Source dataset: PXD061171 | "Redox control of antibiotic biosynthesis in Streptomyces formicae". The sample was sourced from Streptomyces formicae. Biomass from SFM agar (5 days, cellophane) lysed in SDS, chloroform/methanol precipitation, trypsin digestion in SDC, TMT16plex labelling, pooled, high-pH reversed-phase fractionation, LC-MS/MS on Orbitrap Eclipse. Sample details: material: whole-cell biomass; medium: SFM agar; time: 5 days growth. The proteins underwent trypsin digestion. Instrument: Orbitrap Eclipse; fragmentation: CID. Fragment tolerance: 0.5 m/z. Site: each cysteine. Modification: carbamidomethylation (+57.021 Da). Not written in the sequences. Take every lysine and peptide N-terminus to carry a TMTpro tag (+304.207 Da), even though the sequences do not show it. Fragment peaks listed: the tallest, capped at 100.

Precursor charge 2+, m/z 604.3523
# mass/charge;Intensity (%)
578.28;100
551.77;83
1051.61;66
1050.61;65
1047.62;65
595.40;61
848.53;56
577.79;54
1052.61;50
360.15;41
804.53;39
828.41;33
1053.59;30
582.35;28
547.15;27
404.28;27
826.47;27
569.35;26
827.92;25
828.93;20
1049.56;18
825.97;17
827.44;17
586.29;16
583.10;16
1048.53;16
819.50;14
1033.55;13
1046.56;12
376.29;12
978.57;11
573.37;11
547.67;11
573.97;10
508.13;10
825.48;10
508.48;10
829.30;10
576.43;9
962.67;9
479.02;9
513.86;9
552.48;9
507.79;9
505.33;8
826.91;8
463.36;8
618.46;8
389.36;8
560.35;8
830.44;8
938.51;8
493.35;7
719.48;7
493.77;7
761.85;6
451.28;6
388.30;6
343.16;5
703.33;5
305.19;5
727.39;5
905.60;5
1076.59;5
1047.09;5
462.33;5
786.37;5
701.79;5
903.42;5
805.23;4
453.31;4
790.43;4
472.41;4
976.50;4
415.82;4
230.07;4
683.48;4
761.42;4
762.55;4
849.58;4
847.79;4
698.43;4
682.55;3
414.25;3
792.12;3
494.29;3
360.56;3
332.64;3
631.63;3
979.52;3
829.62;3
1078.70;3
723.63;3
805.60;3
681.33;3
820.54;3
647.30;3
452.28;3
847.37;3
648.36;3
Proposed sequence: VTLTEGGAR 0.99
Modified residues: only the fixed ones
Elemental formula: C45[13C]7H91N13[15N]2O17
Calculated monoisotopic mass: 1206.6893 Da
Precursor error: +0.6 ppm
Backbone bonds with an ion: 8 of 8
Source protein: Putative peptidase (KY5_5229c, A0A291QFF3)
Location: 472-480
Identified fragments:
ion	m/z
precursor-H2O^2+	595.40
b5	848.53
y4	360.15
y8	804.53
b1	404.28
b8	1033.55
a1	376.29
y6-NH3	573.37
b7	962.67
b2	505.33
b3	618.46
b4	719.48
y7	703.33
b6	905.60
y8-H2O	786.37
b5 isotope	849.58